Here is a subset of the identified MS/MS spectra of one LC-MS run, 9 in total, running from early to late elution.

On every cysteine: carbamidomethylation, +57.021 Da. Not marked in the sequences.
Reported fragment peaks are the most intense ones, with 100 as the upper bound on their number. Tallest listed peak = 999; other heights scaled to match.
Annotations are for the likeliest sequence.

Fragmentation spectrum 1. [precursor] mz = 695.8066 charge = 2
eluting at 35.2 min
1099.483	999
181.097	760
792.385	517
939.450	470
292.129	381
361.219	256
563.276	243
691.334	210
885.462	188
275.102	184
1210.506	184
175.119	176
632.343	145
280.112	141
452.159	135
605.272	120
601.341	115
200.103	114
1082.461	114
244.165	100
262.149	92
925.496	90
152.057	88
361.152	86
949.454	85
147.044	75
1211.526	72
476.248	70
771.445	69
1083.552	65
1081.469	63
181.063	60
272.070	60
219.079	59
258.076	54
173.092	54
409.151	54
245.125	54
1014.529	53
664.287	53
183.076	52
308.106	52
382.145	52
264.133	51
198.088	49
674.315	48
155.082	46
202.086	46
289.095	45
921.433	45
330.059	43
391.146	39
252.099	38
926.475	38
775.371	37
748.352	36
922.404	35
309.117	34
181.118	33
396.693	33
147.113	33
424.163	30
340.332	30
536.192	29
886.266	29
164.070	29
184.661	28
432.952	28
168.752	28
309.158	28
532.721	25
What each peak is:
1099.483,y9
792.385,y7
939.450,y8
292.129,b2
361.219,y3
563.276,y5
691.334,y6
275.102,b2-NH3
1210.506,y10-NH3
175.119,y1
280.112,internal CF-CO
452.159,b3
605.272,y10-H2O^2+
1082.461,y9-NH3
262.149,y2
476.248,y4
1081.469,y9-H2O
409.151,internal CFT
245.125,y2-NH3
308.106,internal CF
264.133,a2
674.315,y6-NH3
289.095,internal QC
921.433,y8-H2O
391.146,internal CFT-H2O
396.693,y7^2+
424.163,a3
Best candidate: YQCFTQSDVSR
Confidence: 99%
Formula: C58H87N17O21S; Precursor error: +0.2 ppm; Stretches of unproven order: Y1-Q2

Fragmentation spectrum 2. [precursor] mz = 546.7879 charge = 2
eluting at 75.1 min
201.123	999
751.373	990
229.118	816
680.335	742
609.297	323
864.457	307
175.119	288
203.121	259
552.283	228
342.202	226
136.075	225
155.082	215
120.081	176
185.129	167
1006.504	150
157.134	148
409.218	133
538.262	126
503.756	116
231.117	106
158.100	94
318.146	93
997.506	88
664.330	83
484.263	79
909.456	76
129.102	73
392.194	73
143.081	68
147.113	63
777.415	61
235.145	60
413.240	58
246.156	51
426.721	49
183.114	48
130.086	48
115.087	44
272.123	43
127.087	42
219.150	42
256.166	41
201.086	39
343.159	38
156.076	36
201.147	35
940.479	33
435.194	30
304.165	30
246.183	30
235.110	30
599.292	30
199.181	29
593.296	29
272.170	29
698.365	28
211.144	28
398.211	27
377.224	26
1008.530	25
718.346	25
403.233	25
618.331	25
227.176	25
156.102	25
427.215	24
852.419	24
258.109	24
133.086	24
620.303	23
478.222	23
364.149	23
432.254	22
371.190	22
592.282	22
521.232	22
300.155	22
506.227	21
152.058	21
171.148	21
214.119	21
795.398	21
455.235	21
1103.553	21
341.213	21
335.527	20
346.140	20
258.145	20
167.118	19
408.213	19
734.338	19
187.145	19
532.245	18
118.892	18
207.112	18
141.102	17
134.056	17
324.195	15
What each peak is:
201.123,a2
751.373,y7
229.118,b2
680.335,y6
609.297,y5
864.457,y8
175.119,y1
342.202,b3
136.075,Y immonium
185.129,internal LA
157.134,internal LA-CO
409.218,y3
538.262,y4
392.194,y3-NH3
143.081,internal AA
413.240,b4
246.156,y2
115.087,internal AA-CO
272.123,internal AAE
256.166,internal LAA
201.086,internal AE
343.159,internal AAAE
235.110,internal YA
199.181,internal LL-CO
227.176,internal LL
364.149,internal AEY
521.232,y4-NH3
214.119,internal AAA
346.140,internal AEY-H2O
207.112,internal YA-CO
324.195,b3-H2O
Best candidate: DLLAAAEYAR
Confidence: 99%
Formula: C48H77N13O16; Precursor error: +0.1 ppm; Stretches of unproven order: D1-L2
Likely co-fragmented peptide: MVVGFPPGGPVDTHAR/3 at m/z 546.28, with b2 231.117, y4 484.263, y5 599.292, y9 909.456, y10 1006.504, y11 1103.553

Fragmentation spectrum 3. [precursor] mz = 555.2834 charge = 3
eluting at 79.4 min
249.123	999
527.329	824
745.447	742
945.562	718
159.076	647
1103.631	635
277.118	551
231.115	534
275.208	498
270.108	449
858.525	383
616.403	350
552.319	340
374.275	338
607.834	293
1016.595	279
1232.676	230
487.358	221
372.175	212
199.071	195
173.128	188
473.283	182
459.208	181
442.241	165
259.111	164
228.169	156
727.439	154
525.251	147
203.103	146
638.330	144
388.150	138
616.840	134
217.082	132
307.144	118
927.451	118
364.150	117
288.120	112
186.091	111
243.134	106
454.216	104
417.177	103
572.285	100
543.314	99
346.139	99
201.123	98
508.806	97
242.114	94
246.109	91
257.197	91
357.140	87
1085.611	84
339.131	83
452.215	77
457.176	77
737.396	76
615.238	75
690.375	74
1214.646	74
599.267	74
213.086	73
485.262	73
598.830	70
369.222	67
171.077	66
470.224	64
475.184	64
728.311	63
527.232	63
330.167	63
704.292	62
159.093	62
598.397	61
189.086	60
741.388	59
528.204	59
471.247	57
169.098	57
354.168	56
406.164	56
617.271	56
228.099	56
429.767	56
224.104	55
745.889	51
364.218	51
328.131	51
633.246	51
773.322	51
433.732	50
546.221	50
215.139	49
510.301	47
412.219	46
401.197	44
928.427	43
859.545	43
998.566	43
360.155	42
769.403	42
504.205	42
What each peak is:
525.251,y4
638.330,y5
307.144,y2
927.451,b9
454.216,y3
737.396,y6
741.388,b7
412.219,b4
Best candidate: KDPALSEADVIAFCK
Confidence: 90%
Formula: C73H118N18O24S; Precursor error: -0.2 ppm; Stretches of unproven order: K1-A4, L5-E7, A8-D9, C14-K15

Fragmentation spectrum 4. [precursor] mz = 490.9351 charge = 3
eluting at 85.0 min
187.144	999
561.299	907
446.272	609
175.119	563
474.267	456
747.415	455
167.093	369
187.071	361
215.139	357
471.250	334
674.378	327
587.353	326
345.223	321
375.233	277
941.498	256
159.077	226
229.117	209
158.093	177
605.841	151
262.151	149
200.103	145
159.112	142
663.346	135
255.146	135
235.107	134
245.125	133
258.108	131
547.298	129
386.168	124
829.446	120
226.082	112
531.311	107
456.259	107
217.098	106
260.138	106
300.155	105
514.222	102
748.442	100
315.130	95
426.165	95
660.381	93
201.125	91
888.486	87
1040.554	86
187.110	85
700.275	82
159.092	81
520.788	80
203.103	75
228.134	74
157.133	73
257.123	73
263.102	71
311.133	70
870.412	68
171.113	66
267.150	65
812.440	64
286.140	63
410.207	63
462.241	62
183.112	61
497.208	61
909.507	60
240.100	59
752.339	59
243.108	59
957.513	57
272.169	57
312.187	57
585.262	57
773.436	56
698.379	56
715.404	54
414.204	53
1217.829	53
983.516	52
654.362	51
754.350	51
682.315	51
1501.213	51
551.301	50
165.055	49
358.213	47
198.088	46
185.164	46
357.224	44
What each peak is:
187.144,a2
175.119,y1
474.267,y4
215.139,b2
587.353,y5
345.223,y3
158.093,y1-NH3
829.446,y7
456.259,y4-H2O
300.155,internal LDA
315.130,internal DAQ
812.440,y7-NH3
957.513,y8
698.379,y6-NH3
715.404,y6
358.213,y6^2+
Best candidate: TLLDAQNQLEGLR
Confidence: 99%
Formula: C62H107N19O22; Precursor error: -0.2 ppm; Stretches of unproven order: T1-L2, L3-A5, G11-L12
Likely co-fragmented peptide: DAAQQADVLDALSR/3 at m/z 491.58, with b2 187.071, b3 258.108, y2 262.151, y3 375.233, b4 386.168, y4 446.272, b5 514.222, y5 561.299, b6 585.262

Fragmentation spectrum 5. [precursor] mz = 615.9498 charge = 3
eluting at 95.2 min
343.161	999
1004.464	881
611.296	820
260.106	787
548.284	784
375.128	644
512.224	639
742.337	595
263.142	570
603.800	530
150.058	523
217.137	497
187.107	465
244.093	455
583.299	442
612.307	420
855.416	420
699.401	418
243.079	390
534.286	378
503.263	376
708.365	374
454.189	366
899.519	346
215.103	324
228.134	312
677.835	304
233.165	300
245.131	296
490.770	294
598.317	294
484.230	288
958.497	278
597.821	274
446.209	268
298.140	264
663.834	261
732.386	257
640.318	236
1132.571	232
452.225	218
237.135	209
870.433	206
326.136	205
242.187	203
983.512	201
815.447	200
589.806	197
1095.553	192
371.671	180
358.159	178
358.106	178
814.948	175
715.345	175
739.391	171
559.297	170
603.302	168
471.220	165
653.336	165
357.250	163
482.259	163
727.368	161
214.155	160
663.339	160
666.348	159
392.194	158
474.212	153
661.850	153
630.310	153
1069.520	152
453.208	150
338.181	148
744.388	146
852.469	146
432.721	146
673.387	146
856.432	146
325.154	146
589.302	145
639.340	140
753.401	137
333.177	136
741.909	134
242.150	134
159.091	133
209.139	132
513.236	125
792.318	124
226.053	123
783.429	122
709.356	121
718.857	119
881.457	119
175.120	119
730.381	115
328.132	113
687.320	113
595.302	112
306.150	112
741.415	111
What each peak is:
611.296,y5
855.416,y7
708.365,y6
482.259,y4
792.318,b7
306.150,y5^2+
Best candidate: GPEM(ox)FDVQAFPEATYK
Confidence: 90%
Formula: C84H120N18O27S; Precursor error: -0.8 ppm; Stretches of unproven order: G1-V7, Q8-A9, A13-K16

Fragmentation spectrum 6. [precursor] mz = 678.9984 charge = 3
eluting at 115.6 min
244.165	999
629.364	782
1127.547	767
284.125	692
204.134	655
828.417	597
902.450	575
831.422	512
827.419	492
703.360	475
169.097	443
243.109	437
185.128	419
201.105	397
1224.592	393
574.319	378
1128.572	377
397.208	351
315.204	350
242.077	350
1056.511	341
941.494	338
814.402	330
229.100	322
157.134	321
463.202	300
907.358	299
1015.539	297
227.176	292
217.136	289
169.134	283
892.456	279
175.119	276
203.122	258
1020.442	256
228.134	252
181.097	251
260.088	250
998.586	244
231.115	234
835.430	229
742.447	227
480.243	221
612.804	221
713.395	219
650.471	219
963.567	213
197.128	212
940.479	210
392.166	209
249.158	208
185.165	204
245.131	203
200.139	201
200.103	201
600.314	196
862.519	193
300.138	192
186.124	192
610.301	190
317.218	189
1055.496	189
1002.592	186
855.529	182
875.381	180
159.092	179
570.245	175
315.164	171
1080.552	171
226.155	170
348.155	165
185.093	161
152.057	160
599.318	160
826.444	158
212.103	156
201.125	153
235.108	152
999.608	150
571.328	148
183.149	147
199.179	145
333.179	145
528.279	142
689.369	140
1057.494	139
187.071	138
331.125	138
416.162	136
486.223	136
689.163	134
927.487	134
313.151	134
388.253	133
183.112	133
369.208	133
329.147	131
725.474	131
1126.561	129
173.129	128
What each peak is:
244.165,y2
902.450,y9
831.422,y8
703.360,y7
574.319,y6
315.204,y3
242.077,b3-H2O
814.402,y8-NH3
463.202,internal PMYA
907.358,b9
1015.539,y10
1020.442,b10
228.134,y5-H2O^2+
260.088,b3
392.166,internal PMY
226.155,y2-H2O
689.369,internal PMYALL
331.125,b4
329.147,internal AQE
Best candidate: GSDANPMYALLAQETGTAPK
Confidence: 99%
Formula: C87H139N23O31S; Precursor error: +0.3 ppm; Stretches of unproven order: G1-D3, N5-A9, T15-T17, P19-K20
Likely co-fragmented peptide: MPADLFAEFEGK/2 at m/z 677.82, with y2 204.134, b2 229.100, b3 300.138, y3 333.179, y4 480.243, y8 940.479, y9 1055.496

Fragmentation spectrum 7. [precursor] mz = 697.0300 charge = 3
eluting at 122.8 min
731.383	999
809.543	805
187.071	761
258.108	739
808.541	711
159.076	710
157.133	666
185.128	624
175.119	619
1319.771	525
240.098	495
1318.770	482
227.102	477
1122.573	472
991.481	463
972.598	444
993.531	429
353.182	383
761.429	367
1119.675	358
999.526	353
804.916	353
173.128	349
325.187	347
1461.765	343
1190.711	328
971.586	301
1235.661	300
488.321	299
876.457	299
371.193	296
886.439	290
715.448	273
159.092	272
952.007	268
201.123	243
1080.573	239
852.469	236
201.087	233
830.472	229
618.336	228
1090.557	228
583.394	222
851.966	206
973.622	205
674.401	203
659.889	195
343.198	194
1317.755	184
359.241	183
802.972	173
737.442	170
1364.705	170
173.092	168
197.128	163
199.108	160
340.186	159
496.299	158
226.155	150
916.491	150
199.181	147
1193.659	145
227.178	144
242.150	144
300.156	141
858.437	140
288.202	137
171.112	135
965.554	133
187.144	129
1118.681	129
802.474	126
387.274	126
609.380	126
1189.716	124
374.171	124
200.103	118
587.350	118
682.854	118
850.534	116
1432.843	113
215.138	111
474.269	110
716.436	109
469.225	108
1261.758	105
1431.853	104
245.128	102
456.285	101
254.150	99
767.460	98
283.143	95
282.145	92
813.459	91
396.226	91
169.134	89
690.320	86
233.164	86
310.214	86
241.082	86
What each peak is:
187.071,b2
258.108,b3
159.076,a2
175.119,y1
240.098,b3-H2O
991.481,y8
761.429,y6
999.526,b9
488.321,y4
876.457,y7
886.439,b8
159.092,W immonium
952.007,y16^2+
1080.573,b10-H2O
852.469,y14^2+ isotope
1090.557,y9
851.966,y14^2+
674.401,y5
916.491,y15^2+
858.437,y7-H2O
288.202,y2
387.274,y3
690.320,b6
310.214,internal PVI
Best candidate: DAAEFRPVIVDDSWTVLR
Confidence: 99%
Formula: C94H145N25O29; Precursor error: +2.0 ppm; Stretches of unproven order: D1-A2, F5-R6, P7-V8

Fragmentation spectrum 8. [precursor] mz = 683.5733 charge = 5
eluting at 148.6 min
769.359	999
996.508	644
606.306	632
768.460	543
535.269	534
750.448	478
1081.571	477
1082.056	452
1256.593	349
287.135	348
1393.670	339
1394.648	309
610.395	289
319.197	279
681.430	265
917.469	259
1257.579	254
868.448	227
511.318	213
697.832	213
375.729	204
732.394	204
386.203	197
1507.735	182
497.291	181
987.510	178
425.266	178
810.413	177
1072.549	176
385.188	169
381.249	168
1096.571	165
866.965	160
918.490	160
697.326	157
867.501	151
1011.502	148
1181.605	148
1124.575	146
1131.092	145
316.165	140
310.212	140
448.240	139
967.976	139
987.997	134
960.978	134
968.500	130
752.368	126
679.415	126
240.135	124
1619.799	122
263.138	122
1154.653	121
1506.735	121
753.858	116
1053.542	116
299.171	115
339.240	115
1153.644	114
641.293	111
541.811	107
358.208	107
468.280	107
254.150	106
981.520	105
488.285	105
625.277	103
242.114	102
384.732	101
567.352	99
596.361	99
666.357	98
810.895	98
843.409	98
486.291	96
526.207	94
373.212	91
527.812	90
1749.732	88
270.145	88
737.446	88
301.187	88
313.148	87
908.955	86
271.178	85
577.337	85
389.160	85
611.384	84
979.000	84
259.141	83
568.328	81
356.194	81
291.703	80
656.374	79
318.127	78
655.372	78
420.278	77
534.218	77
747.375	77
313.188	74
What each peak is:
769.359,y7
996.508,y18^2+
606.306,y6
768.460,b8
535.269,y5
750.448,b8-H2O
1081.571,y20^2+
1256.593,y11
287.135,internal SGAA
610.395,b6
319.197,y3
681.430,b7
917.469,y16^2+
868.448,y8
511.318,b5
697.832,y12^2+ isotope
375.729,b8-H2O^2+
1507.735,y13 isotope
497.291,b11-H2O^2+
987.510,y18-H2O^2+
425.266,b9-H2O^2+
810.413,y14^2+
1072.549,y20-H2O^2+
385.188,y7^2+
381.249,internal PIVA
1096.571,y10
866.965,y15^2+
697.326,y12^2+
1131.092,y21^2+
310.212,internal PIV
448.240,y4
987.997,y18-NH3^2+
968.500,y29^3+
1619.799,y14
263.138,internal VY
1154.653,b13 isotope
1506.735,y13
753.858,y13^2+
299.171,internal GAAV
339.240,internal KPI
1153.644,b13
541.811,b12^2+
468.280,internal PIVAS
981.520,y9
384.732,b8^2+
567.352,internal PIVASV
526.207,internal LHCD
301.187,b3
908.955,y16-NH3^2+
577.337,b13^2+
568.328,b13-H2O^2+
318.127,internal SET
655.372,b15^2+
Best candidate: ATKPIVASVSGAAVGIGTTLLLHCDLVYASETAK
Confidence: 99%
Formula: C151H253N39O48S; Precursor error: +0.7 ppm; Stretches of unproven order: A1-K3, P4-I5, V9-A12, G17-T18, T32-K34

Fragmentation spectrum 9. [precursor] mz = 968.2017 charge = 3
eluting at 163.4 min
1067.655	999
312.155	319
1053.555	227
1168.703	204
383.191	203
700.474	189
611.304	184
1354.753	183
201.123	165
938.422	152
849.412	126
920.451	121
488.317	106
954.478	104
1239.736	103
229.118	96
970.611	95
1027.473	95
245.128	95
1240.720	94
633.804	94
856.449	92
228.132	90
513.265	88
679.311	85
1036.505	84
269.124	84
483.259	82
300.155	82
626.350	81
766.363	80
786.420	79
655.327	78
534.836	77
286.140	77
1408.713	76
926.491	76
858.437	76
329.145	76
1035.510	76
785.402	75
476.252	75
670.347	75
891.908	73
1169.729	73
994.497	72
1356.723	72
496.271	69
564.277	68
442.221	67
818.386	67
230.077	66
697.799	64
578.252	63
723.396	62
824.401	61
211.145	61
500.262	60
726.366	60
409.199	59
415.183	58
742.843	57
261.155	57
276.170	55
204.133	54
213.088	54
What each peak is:
1067.655,y10
312.155,internal PVD
1053.555,b11
1168.703,y11
383.191,internal PVDA
700.474,y6
611.304,internal PVDALD
1354.753,y13
488.317,y4
954.478,b10
1239.736,y12
970.611,y9
228.132,internal GGL
513.265,b6
269.124,internal PGN
300.155,internal DAL
626.350,b7
286.140,internal LDG
926.491,a10
329.145,internal VDN
230.077,internal DGG
415.183,internal DALD
276.170,y2
Best candidate: AVLDGGLVDNVPVDALDATPGNVLVLVTR
Confidence: 90%
Formula: C128H216N34O42; Precursor error: +0.7 ppm; Stretches of unproven order: A1-G6, V8-N10, P12-L16, G21-V23, L24-V25, L26-V27, T28-R29

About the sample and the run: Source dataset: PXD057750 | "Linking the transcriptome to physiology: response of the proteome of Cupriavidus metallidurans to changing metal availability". Species: Cupriavidus metallidurans CH34. Recorded for this sample: medium: Tris-buffered mineral salt medium with sodium gluconate. The protease used was trypsin. Run on Orbitrap Exploris 480, fragmented with HCD.